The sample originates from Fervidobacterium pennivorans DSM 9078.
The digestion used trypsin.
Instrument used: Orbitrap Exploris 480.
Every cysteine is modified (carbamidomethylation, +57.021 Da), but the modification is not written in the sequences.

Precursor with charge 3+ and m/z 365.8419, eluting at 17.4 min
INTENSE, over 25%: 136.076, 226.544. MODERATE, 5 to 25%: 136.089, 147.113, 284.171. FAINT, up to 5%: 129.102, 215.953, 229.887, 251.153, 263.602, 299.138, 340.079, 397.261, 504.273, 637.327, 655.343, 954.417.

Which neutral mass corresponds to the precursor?
Neutral mass: 1094.504 Da; formula: (m/z − 1.00728) × 3.

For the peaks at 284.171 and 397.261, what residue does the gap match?
The observed gap, 113.090, agrees with the residue mass of leucine or isoleucine (L/I), 113.084.

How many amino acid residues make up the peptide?
It contains 8 residues.

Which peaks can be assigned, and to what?
136.076 (Y immonium); 284.171 (y2); 147.113 (y1); 299.138 (a2); 129.102 (y1-H2O); 655.343 (y5); 637.327 (y5-H2O); 397.261 (y3)

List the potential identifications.
YYNEEIHK
Probability correct: 0.98

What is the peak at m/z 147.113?
What appears at m/z 147.113 is y1, namely the last residue (K), charge 1+.